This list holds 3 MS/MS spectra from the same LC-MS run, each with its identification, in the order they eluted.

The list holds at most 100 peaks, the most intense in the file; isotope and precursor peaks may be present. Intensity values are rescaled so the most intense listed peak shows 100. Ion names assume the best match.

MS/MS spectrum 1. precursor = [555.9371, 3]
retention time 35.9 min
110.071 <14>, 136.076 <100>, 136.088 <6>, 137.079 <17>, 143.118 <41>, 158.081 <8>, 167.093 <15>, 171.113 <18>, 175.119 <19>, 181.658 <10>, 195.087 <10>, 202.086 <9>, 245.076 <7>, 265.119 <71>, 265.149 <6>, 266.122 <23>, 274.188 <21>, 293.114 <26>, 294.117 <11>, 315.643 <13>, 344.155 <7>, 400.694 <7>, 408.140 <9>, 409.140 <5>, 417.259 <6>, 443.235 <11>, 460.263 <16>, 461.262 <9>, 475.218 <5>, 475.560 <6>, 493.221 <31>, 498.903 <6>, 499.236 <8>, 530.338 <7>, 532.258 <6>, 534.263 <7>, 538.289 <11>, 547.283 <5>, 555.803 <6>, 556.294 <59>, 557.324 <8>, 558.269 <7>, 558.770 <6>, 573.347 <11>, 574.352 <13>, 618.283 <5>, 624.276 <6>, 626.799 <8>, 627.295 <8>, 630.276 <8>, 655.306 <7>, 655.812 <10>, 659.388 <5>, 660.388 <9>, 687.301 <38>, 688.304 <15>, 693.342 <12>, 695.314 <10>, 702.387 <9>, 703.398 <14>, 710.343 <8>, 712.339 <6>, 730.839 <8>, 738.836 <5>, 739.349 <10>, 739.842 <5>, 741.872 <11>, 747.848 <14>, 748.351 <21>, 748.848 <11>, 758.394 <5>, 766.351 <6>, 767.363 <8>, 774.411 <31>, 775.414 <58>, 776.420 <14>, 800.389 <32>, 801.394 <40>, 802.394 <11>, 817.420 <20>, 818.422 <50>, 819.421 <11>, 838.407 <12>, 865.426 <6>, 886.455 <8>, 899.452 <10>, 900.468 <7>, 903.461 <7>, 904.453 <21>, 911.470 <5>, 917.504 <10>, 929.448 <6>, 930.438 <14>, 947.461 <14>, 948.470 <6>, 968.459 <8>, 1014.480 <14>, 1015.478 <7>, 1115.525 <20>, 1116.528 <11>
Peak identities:
- 175.119: y1
- 493.221: y4
- 630.276: y5
- 315.643: y5^2
- 687.301: y6
- 344.155: y6^2
- 800.389: y7
- 400.694: y7^2
- 899.452: y8
- 1014.480: y9
- 1115.525: y10
- 558.269: y10^2
- 626.799: y11^2
- 655.306: y12^2
- 712.339: y13^2
- 747.848: y14^2
- 498.903: y14^3
- 171.113: b2
- 766.351: b8
- 865.426: b9
- 475.218: y4-18
- 499.236: y9-17^2
- 618.283: y11-17^2
- 738.836: y14-18^2
- 532.258: b6-18
- 748.351: b8-18
- 143.118: a2
- 110.071: immonium H
- 558.770: y10^2 iso1
- 627.295: y11^2 iso1
- 655.812: y12^2 iso1
- 688.304: y6 iso1
- 801.394: y7 iso1
- 802.394: y7 iso2
- 1015.478: y9 iso1
- 1116.528: y10 iso1
Rank 1: AVANGHTDVLGHC(cam)TGR with an M+1 precursor, almost certain, 99%

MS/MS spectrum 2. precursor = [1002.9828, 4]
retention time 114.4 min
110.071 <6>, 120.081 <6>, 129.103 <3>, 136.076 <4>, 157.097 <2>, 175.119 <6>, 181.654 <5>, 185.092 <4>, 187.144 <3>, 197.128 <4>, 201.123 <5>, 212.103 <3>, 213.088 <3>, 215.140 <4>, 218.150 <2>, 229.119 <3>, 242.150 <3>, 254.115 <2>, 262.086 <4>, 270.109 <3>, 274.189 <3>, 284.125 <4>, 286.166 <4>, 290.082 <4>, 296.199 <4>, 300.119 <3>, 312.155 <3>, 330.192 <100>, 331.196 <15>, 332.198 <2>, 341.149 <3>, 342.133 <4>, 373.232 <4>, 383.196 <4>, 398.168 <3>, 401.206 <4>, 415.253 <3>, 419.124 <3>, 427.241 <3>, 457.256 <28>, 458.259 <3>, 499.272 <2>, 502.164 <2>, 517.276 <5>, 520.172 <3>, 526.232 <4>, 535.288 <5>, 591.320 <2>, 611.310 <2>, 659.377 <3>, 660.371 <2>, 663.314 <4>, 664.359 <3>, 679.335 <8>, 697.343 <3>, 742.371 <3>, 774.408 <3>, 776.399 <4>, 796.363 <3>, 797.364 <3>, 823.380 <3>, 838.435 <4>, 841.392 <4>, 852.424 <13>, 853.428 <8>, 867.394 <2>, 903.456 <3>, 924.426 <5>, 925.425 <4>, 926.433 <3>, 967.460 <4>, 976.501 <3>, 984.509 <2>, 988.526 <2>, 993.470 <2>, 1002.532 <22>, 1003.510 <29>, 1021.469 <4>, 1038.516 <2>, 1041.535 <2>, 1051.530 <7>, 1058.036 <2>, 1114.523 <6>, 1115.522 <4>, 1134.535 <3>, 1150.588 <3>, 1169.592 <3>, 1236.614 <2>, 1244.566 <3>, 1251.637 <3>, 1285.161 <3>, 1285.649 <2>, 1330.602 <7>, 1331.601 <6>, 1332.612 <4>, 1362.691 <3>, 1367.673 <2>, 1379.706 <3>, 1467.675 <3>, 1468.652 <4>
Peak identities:
- 175.119: y1
- 274.189: y2
- 591.320: y5
- 852.424: y8
- 967.460: y9
- 1114.523: y10
- 1330.602: y12
- 1467.675: y13
- 215.140: b2
- 415.253: b4
- 1169.592: y21-18^2
- 1362.691: y25-18^2
- 197.128: b2-18
- 296.199: b3-18
- 187.144: a2
- 110.071: immonium H
- 120.081: immonium F
- 853.428: y8 iso1
- 1115.522: y10 iso1
- 1331.601: y12 iso1
- 1332.612: y12 iso2
Rank 1: LTVTC(cam)EETFPSSSPDEIAHILVLHSEFDGGFTSEVR with an M+2 precursor, highly likely, 90%

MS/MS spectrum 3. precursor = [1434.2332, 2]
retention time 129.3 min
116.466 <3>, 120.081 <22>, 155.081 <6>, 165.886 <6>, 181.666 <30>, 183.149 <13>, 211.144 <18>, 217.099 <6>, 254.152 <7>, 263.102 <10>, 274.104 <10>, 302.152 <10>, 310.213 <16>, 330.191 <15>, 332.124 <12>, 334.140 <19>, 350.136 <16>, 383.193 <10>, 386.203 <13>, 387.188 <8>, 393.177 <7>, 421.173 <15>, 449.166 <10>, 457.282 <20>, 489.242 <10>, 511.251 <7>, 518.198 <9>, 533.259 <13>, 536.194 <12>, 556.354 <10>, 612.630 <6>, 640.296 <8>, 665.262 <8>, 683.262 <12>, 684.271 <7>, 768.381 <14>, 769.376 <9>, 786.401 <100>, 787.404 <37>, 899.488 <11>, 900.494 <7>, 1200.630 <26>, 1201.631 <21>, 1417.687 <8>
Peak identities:
- 533.259: y4
- 786.401: y7
- 899.488: y8
- 1200.630: y11
- 350.136: b3
- 421.173: b4
- 386.203: y3-18
- 387.188: y3-17
- 217.099: b2-18
- 332.124: b3-18
- 665.262: b6-18
- 393.177: a4
- 155.081: internal PG
- 183.149: internal IP-28
- 211.144: internal IP
- 254.152: internal PGV
- 263.102: internal FD
- 274.104: internal SDA
- 302.152: internal PGF
- 310.213: internal PLV
- 334.140: internal DAF
- 383.193: internal PGVE
- 449.166: internal DAFD
- 457.282: internal PLVF
- 511.251: internal PGVEQ
- 556.354: internal PLVFV
- 640.296: internal PGVEQE
- 120.081: immonium F
- 787.404: y7 iso1
- 900.494: y8 iso1
- 1201.631: y11 iso1
Rank 1: FSDAFDIPLVFVVDTPGFLPGVEQEK with an M+1 precursor, highly likely, 90%

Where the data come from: The origin of the sample is Mycobacterium tuberculosis H37Rv. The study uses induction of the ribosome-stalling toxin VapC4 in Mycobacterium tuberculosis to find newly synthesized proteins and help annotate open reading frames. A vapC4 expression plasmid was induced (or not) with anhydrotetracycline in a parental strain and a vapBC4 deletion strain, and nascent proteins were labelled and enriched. The proteins had been digested by trypsin. Instrument used: Orbitrap Eclipse.